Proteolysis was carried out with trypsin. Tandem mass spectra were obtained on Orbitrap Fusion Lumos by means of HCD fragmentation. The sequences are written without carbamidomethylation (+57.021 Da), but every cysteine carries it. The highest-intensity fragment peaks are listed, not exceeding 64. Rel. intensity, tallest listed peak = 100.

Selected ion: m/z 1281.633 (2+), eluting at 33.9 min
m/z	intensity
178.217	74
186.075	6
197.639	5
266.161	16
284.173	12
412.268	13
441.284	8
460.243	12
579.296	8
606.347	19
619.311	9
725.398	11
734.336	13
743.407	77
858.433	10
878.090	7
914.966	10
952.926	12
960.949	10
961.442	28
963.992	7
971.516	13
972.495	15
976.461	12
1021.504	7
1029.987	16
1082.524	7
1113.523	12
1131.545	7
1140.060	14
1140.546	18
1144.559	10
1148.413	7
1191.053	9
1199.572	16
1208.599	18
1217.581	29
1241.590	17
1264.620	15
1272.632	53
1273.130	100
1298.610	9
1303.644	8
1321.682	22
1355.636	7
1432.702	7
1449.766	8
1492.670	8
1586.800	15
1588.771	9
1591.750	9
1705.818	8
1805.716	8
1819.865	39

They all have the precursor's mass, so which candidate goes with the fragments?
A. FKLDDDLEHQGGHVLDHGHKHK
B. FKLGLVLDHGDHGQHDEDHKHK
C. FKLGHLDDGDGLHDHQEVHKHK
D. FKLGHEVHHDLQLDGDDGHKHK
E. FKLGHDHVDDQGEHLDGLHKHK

FKLDDDLEHQGGHVLDHGHKHK, listed as A.

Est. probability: 0.98
Matched peaks:
266.161 y2-H2O
284.173 y2
412.268 y3
460.243 HGHK internal
606.347 y5
619.311 b5
734.336 b6
743.407 y6
858.433 y7
914.966 y16(2+)
971.516 y8
972.495 y17(2+)
976.461 b8
1029.987 y18(2+)
1113.523 b9
1131.545 b20-NH3(2+)
1140.060 b20(2+)
1199.572 b21-H2O(2+)
1208.599 b21(2+)
1241.590 b10
1272.632 prec-H2O(2+)
1273.130 prec-NH3(2+)
1298.610 b11
1321.682 y12
1355.636 b12
1432.702 y13-NH3
1449.766 y13
1492.670 b13
1586.800 y14
1591.750 b14
1819.865 b16